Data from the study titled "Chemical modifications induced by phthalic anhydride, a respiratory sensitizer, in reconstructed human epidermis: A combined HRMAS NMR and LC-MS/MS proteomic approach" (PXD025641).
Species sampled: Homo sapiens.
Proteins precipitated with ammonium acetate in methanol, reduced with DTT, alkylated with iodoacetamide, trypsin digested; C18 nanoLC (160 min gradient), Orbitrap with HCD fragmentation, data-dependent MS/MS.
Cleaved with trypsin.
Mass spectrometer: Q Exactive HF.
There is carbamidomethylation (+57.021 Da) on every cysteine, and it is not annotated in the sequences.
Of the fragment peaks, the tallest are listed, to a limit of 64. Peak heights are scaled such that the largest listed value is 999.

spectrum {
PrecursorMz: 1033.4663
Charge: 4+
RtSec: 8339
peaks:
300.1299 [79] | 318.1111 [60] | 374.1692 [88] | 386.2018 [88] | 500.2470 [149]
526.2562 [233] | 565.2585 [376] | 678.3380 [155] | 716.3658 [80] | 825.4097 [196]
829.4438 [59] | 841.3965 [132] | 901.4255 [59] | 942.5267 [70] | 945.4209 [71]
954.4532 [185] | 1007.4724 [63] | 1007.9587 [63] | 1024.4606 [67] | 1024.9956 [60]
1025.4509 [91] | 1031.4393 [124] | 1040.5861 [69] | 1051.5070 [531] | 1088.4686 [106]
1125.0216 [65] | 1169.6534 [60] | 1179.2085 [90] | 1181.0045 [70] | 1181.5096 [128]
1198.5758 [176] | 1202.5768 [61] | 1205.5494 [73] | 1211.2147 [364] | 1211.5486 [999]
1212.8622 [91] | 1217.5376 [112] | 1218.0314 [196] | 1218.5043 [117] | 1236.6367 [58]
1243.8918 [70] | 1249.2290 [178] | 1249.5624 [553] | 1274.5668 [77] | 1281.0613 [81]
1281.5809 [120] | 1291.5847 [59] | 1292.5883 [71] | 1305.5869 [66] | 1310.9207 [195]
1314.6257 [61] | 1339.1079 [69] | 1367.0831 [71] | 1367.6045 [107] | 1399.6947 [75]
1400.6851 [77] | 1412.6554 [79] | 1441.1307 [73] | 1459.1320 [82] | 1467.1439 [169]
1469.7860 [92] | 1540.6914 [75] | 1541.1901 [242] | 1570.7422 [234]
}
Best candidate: SLGQNPTEAELRDMMSEIDRDGN(+0.98)GTVDFPEFLGMMAR, moderate, 75%
Observed mass: 4129.836 Da
Peaks accounted for:
internal GQN 300.1299
internal FPE 374.1692
b4 386.2018
b5 500.2470
y9^2 526.2562
y5 565.2585
y6 678.3380
y7 825.4097
b17^2 945.4209
y8 954.4532
y18^2 1007.4724
y9 1051.5070
y10 1198.5758
y32^3 1211.2147
y32^3+i 1211.5486
y33^3 1249.2290
y33^3+i 1249.5624
b23^2 1281.0613
y35^3 1310.9207
y12 1412.6554
b27^2 1467.1439
b28^2 1540.6914
b28^2+i 1541.1901
y14 1570.7422